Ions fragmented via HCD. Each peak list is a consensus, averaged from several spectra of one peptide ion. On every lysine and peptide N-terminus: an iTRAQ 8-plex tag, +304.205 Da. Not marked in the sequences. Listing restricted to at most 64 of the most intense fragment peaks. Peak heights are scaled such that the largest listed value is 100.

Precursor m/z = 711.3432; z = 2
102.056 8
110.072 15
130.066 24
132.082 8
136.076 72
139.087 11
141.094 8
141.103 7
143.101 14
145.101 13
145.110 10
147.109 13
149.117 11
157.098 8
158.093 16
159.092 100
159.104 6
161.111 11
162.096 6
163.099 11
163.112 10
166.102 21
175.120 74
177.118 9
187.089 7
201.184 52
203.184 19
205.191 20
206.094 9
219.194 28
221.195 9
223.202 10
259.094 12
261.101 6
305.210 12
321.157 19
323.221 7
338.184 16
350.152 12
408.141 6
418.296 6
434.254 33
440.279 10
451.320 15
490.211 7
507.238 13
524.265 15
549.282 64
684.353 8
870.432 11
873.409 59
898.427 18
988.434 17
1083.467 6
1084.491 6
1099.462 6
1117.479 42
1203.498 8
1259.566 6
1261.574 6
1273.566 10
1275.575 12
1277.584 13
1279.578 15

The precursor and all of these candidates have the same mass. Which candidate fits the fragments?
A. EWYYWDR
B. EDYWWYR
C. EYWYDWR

Candidate B, EDYWWYR. Matches (b and y ions) = 3 for A, 8 for B and 3 for C.

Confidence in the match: confident
Marked peaks:
m/z 175.120: y1
m/z 338.184: y2
m/z 524.265: y3
m/z 873.409: y5
m/z 988.434: y6
m/z 434.254: b1
m/z 549.282: b2
m/z 898.427: b4
m/z 158.093: y1-NH3
m/z 321.157: y2-NH3
m/z 507.238: y3-NH3
m/z 684.353: a3
m/z 870.432: a4
m/z 350.152: int YW
m/z 102.056: imm E
m/z 136.076: imm Y
m/z 159.092: imm W
m/z 305.210: cleaved tag